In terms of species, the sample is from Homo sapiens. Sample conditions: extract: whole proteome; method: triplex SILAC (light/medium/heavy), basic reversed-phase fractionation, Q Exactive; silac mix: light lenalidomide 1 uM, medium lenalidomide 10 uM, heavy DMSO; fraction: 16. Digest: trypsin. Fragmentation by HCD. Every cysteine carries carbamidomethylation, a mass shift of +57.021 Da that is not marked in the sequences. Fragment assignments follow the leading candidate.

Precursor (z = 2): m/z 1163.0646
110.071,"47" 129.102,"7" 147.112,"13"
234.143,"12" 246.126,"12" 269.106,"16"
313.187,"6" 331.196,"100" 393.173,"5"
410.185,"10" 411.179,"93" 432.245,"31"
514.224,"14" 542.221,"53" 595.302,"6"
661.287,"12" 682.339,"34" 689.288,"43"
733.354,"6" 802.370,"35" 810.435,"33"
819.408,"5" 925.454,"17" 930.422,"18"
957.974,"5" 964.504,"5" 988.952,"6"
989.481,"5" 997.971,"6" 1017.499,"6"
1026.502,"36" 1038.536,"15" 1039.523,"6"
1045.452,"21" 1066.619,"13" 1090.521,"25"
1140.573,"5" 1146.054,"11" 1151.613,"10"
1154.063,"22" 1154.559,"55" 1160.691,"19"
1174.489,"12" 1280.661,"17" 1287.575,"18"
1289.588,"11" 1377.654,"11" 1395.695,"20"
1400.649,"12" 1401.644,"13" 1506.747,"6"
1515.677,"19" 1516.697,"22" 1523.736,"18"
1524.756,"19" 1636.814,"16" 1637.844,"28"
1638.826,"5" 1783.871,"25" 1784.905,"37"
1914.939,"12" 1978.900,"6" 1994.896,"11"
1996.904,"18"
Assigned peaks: 147.112 (y1), 234.143 (y2), 331.196 (y3), 432.245 (y4), 595.302 (y5), 682.339 (y6), 810.435 (y7), 925.454 (y8), 1038.536 (y9), 1151.613 (y10), 1280.661 (y11), 1395.695 (y12), 1523.736 (y13), 1636.814 (y14), 1783.871 (y15), 1914.939 (y16), 957.974 (y16²⁺), 1026.502 (y17²⁺), 411.179 (b3), 542.221 (b4), 689.288 (b5), 802.370 (b6), 930.422 (b7), 1045.452 (b8), 1174.489 (b9), 1287.575 (b10), 1400.649 (b11), 1515.677 (b12), 1994.896 (b16), 997.971 (b16²⁺), 129.102 (y1-H2O), 313.187 (y3-H2O), 1377.654 (y12-H2O), 1506.747 (y13-NH3), 1017.499 (y17-H2O²⁺), 393.173 (b3-H2O), 988.952 (b16-H2O²⁺), 246.126 (a2), 514.224 (a4), 661.287 (a5), 1154.063 (prec-H2O²⁺), 1154.559 (prec-NH3²⁺), 269.106 (HM internal), 110.071 (imm(H)), 1401.644 (b11 iso1)
Rank 1: CLHMFLQDEIIDKSYTPSK
Estimated confidence: very high
Modified residues: only the fixed ones
Chemical formula: C103H161N25O32S2
Theoretical neutral mass: 2324.1181 Da
Matched intensity: 80%
Bond coverage: 17 of 18
Protein: Sorting nexin-3 (SNX3, O60493)
Residues: 140-158